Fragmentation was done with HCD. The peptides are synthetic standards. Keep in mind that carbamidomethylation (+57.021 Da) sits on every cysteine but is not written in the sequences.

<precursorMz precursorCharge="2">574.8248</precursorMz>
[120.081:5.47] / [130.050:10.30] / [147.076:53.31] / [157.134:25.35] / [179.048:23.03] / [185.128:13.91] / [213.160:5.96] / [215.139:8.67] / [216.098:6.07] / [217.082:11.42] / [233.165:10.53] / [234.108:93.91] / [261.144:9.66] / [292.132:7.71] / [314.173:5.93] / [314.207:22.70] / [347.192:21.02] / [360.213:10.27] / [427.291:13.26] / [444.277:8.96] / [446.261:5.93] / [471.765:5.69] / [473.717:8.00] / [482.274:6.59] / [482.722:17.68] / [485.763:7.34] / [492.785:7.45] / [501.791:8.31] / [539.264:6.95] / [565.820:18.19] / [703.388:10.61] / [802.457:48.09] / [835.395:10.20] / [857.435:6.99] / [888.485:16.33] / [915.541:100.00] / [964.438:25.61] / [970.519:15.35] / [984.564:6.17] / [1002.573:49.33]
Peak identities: y1 = 147.08; y2 = 234.11; y3 = 347.19; y4 = 446.26; y8 = 888.49; b6 = 703.39; b7 = 802.46; b8 = 915.54; b9 = 1002.57; b9++ = 501.79; y1-NH3 = 130.05; y2-H2O = 216.10; y2-NH3 = 217.08; b9-H2O = 984.56; b9-H2O++ = 492.79; a2 = 233.17; precursor-H2O++ = 565.82; internal VL = 213.16; internal TVL = 314.21; imm(F) = 120.08
Rank 1: LFNRATVLSQ (99%)
PTMs: none
Chemical formula: C51H85N15O15
Share of listed intensity explained: 68%
Residues whose order the peaks leave open: L1-F2, N3-T6